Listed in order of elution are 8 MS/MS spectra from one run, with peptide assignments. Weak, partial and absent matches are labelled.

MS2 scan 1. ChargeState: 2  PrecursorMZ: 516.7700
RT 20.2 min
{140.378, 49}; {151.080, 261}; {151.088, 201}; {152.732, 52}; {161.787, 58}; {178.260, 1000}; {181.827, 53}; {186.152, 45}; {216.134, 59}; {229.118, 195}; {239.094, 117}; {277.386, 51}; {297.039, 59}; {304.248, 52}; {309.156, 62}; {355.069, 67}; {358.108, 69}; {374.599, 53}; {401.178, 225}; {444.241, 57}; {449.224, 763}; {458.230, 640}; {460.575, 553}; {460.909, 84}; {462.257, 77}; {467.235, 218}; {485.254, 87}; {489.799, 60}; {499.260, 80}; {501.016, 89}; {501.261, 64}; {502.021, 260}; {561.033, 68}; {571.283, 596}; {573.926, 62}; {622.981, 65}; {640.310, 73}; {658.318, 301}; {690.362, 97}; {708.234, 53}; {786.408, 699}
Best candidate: REDAVSKEV
Match probability: 0.95
Other possibilities: none found
Elemental formula: C42H73N13O17
Calculated mass: 1031.5247 Da
Assignments: 449.22 -> b8-H2O++; 786.41 -> b7; 458.23 -> b8++; 571.28 -> b5; 658.32 -> b6; 401.18 -> b3; 229.12 -> y2-H2O; 462.26 -> y4; 640.31 -> b6-H2O; 216.13 -> int SK; 444.24 -> y4-H2O

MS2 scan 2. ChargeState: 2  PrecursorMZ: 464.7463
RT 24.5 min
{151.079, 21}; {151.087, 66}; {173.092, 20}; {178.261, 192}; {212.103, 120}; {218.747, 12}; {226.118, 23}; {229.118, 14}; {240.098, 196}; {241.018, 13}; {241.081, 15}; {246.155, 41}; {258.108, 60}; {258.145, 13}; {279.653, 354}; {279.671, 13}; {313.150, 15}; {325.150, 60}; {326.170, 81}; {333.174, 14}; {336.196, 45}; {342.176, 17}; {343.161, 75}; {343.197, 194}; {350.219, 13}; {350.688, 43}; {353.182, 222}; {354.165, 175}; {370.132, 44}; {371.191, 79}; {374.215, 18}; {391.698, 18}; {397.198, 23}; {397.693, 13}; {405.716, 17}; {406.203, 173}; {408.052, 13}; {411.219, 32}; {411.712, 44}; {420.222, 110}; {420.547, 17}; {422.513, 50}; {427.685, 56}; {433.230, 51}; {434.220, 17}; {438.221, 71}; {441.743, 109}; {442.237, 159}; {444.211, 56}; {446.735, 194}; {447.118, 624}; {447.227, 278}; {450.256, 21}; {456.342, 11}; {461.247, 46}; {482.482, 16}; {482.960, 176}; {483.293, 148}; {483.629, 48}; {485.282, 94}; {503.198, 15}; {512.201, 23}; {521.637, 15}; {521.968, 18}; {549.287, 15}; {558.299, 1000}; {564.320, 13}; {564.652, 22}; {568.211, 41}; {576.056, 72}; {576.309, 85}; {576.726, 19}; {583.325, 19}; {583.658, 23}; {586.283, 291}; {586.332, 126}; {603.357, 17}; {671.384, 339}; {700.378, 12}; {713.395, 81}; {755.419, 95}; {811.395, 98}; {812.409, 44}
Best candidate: QELPSQRA
Match probability: 0.95
Other possibilities: none found
Elemental formula: C38H65N13O14
Calculated mass: 927.4774 Da
Assignments: 558.30 -> y5; 279.65 -> y5++; 671.38 -> y6; 353.18 -> b3-H2O; 240.10 -> b2-H2O; 343.20 -> a3; 354.17 -> b3-NH3; 420.22 -> b7++; 371.19 -> b3; 258.11 -> b2; 461.25 -> y4; 336.20 -> y6++; 411.71 -> b7-NH3++; 246.16 -> y2; 411.22 -> b7-H2O++; 374.22 -> y3; 313.15 -> int PSQ; 241.08 -> b2-NH3

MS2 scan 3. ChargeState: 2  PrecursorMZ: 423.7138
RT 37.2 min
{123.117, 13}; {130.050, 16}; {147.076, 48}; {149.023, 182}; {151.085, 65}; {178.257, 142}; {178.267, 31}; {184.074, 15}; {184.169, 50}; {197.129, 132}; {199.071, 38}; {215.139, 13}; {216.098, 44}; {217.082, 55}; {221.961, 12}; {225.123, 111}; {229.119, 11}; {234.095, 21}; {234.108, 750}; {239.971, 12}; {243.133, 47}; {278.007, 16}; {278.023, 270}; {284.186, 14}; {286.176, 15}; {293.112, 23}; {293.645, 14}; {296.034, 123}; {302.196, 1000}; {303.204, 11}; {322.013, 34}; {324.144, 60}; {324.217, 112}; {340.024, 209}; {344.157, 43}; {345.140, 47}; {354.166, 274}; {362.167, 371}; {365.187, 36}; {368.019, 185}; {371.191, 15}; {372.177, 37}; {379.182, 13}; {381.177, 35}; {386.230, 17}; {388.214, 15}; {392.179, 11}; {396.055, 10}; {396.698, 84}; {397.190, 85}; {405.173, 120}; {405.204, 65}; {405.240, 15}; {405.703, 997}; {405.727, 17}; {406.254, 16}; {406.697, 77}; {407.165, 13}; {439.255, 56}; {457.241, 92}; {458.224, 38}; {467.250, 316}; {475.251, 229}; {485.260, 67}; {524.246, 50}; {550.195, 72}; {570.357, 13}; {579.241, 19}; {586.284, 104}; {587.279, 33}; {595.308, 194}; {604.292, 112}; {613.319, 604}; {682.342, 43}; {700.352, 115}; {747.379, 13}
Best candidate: EIELQSQ
Match probability: 0.85
Other possibilities: none found
Elemental formula: C35H59N9O15
Calculated mass: 845.4131 Da
Assignments: 234.11 -> y2; 613.32 -> b5; 362.17 -> y3; 467.25 -> b4-H2O; 354.17 -> b3-H2O; 475.25 -> y4; 595.31 -> b5-H2O; 700.35 -> b6; 604.29 -> y5; 225.12 -> b2-H2O; 586.28 -> y5-H2O; 457.24 -> y4-H2O; 485.26 -> b4; 217.08 -> y2-NH3; 147.08 -> y1; 243.13 -> b2; 345.14 -> y3-NH3; 216.10 -> y2-H2O; 682.34 -> b6-H2O; 344.16 -> y3-H2O; 458.22 -> y4-NH3; 372.18 -> b3; 130.05 -> y1-NH3; 371.19 -> int ELQ; 215.14 -> a2

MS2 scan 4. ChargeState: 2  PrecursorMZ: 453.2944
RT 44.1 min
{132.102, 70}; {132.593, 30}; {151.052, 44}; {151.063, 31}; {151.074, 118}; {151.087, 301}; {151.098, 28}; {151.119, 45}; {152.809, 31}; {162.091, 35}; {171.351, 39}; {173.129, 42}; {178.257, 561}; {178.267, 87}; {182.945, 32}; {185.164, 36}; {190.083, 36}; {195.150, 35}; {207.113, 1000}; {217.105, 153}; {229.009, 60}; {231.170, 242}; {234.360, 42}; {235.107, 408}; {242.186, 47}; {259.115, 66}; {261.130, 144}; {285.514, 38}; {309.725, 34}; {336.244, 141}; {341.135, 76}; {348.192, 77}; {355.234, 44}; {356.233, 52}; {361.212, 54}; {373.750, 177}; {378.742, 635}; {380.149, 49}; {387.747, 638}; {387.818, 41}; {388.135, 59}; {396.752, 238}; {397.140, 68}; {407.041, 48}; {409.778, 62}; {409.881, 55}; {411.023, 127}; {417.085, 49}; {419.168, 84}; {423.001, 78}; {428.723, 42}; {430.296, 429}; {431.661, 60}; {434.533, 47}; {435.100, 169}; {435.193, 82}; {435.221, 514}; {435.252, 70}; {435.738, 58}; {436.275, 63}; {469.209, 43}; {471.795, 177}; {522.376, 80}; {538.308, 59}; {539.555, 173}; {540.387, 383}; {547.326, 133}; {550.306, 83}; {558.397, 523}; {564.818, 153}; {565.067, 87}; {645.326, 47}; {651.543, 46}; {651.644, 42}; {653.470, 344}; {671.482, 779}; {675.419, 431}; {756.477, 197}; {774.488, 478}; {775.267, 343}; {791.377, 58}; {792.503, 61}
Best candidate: SFLKAKVI
Match probability: 0.95
Other possibilities: none found
Elemental formula: C44H76N10O10
Calculated mass: 904.5746 Da
Assignments: 207.11 -> a2; 671.48 -> y6; 387.75 -> b7++; 378.74 -> b7-H2O++; 558.40 -> y5; 774.49 -> b7; 675.42 -> b6; 235.11 -> b2; 231.17 -> y2; 756.48 -> b7-H2O; 336.24 -> y6++; 547.33 -> b5; 348.19 -> b3; 132.10 -> y1; 409.78 -> y7++; 242.19 -> int LK

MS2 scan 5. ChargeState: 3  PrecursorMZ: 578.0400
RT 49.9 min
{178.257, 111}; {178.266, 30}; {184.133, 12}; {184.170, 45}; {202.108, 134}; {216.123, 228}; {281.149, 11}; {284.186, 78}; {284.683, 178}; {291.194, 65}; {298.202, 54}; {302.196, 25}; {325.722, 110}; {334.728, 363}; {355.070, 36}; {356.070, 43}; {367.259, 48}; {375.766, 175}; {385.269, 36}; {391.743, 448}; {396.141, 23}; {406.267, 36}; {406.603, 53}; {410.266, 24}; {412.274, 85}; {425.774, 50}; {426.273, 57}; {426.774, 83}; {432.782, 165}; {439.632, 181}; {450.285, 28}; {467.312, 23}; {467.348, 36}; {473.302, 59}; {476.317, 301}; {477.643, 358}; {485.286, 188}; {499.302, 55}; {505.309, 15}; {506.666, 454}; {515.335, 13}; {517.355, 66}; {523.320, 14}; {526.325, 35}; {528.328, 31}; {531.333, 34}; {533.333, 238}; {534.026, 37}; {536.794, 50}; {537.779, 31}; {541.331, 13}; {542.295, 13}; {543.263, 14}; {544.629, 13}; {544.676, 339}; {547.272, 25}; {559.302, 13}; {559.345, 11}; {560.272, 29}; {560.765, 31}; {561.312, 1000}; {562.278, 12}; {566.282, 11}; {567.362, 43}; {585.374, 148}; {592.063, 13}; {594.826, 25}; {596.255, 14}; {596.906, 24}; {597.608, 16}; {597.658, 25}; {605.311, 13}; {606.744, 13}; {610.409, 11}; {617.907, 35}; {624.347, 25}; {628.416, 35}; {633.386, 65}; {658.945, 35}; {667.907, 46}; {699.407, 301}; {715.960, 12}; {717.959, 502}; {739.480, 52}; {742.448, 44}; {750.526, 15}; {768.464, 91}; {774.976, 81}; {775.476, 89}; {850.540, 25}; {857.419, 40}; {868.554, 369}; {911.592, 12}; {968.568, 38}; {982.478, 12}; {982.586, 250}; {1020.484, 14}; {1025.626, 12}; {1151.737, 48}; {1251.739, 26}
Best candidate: not identified

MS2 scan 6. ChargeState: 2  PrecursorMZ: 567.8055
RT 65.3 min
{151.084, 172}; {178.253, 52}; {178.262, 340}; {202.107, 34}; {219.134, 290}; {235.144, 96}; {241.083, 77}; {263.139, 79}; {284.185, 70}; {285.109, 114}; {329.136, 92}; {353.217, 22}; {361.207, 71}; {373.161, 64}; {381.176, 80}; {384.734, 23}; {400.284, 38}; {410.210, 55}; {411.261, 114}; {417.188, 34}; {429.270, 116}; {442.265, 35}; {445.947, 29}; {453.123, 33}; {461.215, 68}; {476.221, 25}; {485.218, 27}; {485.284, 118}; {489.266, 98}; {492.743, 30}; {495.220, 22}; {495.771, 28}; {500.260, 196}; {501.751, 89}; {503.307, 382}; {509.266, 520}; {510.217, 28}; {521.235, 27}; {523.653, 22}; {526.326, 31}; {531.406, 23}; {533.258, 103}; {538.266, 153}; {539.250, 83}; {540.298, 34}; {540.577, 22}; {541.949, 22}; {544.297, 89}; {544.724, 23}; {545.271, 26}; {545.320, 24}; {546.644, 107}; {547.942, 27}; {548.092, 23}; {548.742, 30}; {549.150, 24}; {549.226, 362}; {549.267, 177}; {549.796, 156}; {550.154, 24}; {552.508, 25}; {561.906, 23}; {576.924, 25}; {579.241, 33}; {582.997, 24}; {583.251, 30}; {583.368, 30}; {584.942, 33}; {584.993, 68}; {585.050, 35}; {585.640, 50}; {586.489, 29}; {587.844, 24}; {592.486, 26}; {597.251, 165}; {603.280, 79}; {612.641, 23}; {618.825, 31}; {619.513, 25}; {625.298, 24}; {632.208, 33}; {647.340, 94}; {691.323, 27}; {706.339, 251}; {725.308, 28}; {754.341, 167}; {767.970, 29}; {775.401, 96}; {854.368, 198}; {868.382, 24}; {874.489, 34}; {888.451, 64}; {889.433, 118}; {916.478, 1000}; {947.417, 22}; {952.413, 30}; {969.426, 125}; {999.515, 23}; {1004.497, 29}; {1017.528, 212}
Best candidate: KLFDSDPITV
Match probability: 0.65
Other possibilities: none found
Assignments: 916.48 -> b8; 509.27 -> b9++; 219.13 -> y2; 706.34 -> b6; 1017.53 -> b9; 500.26 -> b9-H2O++; 429.27 -> y4; 411.26 -> y4-H2O; 544.30 -> y5; 999.52 -> b9-H2O
Probable co-eluting peptide: YLQEIQTQL [z=2] - 361.21 -> y3; 489.27 -> y4; 647.34 -> b5; 775.40 -> b6

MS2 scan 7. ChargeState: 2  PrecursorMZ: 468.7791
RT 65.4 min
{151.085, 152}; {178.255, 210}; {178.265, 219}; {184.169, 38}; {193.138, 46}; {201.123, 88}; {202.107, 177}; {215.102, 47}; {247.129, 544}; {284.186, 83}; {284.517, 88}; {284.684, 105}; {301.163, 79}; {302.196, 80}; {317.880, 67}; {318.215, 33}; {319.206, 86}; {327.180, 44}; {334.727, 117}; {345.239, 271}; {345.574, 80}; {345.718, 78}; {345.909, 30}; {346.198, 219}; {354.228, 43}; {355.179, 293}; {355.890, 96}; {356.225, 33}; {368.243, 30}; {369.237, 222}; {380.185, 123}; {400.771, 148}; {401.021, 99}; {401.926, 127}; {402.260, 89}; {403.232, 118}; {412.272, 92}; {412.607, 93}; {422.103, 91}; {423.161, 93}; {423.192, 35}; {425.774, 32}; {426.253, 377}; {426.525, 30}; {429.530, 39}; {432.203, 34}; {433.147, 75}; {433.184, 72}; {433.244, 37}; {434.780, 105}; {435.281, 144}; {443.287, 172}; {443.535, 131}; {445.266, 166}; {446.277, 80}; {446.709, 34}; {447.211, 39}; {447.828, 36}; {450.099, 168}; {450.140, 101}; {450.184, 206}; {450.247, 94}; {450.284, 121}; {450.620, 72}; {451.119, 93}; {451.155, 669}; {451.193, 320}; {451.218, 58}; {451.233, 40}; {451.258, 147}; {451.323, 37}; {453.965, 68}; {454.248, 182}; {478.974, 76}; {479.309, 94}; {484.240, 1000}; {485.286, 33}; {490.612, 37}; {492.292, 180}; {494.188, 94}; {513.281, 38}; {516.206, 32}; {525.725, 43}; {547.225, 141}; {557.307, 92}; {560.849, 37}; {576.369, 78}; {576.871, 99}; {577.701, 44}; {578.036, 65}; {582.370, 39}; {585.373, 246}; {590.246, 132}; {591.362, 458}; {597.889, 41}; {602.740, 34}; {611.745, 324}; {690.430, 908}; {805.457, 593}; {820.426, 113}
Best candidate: HQLIVVDI
Match probability: 0.55
Other possibilities: none found
Assignments: 690.43 -> b6; 805.46 -> b7; 247.13 -> y2; 591.36 -> b5; 346.20 -> y3; 492.29 -> b4; 445.27 -> y4; 403.23 -> b7++; 345.72 -> b6++

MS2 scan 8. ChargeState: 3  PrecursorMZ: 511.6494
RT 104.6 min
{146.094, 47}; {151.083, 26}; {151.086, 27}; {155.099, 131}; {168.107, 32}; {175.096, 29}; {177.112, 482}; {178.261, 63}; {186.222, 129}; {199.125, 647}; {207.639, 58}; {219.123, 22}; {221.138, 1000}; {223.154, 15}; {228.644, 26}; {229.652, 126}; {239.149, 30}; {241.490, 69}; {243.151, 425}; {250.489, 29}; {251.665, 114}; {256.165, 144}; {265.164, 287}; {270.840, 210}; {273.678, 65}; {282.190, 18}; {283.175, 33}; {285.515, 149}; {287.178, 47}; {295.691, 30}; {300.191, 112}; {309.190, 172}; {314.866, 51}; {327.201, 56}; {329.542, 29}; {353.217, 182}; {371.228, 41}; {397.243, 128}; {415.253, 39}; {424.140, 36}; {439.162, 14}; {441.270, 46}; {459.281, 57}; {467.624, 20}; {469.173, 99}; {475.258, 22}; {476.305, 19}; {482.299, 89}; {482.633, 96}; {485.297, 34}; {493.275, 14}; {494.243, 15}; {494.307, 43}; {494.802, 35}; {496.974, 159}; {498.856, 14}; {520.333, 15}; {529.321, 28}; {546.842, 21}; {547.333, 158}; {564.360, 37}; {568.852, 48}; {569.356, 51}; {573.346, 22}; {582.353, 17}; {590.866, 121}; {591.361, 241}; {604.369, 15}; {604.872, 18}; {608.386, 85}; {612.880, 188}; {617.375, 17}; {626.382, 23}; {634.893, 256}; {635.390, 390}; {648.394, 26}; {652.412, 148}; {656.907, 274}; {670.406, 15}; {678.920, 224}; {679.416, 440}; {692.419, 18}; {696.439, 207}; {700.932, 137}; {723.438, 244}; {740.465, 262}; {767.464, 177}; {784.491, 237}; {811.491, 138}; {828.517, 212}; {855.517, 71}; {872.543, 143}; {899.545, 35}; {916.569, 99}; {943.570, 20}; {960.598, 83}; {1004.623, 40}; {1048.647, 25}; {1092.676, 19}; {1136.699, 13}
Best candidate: no reliable match

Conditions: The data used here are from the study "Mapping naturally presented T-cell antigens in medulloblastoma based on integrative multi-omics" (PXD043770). The sample was sourced from Homo sapiens. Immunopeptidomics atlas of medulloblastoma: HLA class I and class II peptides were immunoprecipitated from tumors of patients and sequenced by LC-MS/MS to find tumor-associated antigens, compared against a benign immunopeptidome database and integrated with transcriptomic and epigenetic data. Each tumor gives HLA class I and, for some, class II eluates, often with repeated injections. Recorded for this sample: material: brain tumor tissue; clinical group: medulloblastoma; extract: HLA class I immunoprecipitation (W6/32). The analysis was done without digesting the sample with a protease. The measurements used Orbitrap Fusion Lumos as the mass spectrometer and CID for fragmentation.